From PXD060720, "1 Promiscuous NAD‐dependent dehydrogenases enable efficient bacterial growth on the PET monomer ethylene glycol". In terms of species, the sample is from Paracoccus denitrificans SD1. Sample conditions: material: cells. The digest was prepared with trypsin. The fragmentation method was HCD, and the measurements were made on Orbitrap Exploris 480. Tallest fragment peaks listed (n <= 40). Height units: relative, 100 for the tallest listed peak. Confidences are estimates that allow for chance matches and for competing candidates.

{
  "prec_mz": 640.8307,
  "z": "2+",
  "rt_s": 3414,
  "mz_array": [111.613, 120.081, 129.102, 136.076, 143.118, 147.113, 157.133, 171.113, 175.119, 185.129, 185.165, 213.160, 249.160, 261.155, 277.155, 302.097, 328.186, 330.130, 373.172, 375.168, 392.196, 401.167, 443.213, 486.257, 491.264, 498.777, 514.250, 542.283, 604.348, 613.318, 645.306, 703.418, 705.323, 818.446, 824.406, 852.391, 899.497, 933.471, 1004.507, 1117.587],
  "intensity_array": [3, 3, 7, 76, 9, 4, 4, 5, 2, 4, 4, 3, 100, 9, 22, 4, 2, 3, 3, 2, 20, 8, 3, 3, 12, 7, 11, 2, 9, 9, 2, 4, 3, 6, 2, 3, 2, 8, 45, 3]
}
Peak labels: 147.113 is y1 +K, 261.155 is y2 +N, 392.196 is y3 +M, 491.264 is y4 +V, 604.348 is y5 +L, 703.418 is y6 +V, 818.446 is y7 +D, 933.471 is y8 +D, 1004.507 is y9 +A, 1117.587 is y10 +I, 277.155 is b2 +YI, 129.102 is y1-H2O, 375.168 is y3-NH3, 249.160 is a2, 157.133 is IA-CO internal, 185.129 is IA internal, 185.165 is VL-CO internal, 213.160 is VL internal, 302.097 is ADD internal, 328.186 is DVL internal, 330.130 is DDV internal, 401.167 is ADDV internal, 443.213 is DDVL internal, 136.076 is immonium Y
Leading candidate: YIADDVLVMNK (prob. 99%)
Modified residues: none; Theoretical neutral mass: 1279.6482 Da; Error: -1.1 ppm; Bonds covered: 10 of 10; Observed mass: 1279.647 Da